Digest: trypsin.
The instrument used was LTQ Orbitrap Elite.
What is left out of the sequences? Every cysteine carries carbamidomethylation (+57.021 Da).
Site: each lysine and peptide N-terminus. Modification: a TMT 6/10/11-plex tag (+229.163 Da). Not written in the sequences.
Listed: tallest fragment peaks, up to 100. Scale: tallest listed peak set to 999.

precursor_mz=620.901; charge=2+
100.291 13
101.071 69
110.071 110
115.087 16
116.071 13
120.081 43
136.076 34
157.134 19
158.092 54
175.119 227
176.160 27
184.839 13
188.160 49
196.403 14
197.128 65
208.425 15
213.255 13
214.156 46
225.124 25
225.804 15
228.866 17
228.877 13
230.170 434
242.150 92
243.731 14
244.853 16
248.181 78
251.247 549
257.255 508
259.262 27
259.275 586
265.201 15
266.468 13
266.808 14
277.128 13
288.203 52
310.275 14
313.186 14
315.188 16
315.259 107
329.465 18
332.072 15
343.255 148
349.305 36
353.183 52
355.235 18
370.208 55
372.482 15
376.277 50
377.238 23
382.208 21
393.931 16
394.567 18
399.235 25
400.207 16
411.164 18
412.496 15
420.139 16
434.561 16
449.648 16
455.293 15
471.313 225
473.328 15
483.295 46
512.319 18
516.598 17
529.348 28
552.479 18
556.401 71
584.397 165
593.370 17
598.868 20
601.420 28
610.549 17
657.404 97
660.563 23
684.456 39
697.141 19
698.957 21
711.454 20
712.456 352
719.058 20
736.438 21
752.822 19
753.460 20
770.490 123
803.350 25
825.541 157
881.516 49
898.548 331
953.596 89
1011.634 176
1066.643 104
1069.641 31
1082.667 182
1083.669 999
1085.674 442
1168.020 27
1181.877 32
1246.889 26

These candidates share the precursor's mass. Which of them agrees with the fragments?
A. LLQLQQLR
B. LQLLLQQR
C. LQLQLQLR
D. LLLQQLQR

The answer is LQLQLQLR, option C. Match counts for b and y ions: 8 for A, 7 for B, 12 for C and 4 for D.

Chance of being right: 0.99
Ions assigned: 230.170 tag ion | 712.456 b4 | 898.548 y7 | 175.119 y1 | 471.313 b2 | 584.397 b3 | 825.541 b5 | 343.255 b1 | 770.490 y6 | 315.259 a1 | 657.404 y5 | 953.596 b6 | 556.401 a3 | 101.071 imm(Q) | 370.208 internal QLQ | 158.092 y1-NH3 | 288.203 y2 | 881.516 y7-NH3 | 483.295 internal QLQL | 529.348 y4 | 399.235 y3-NH3 | 377.238 y6-NH3²⁺ | 753.460 y6-NH3 | 512.319 y4-NH3 | 355.235 internal LQL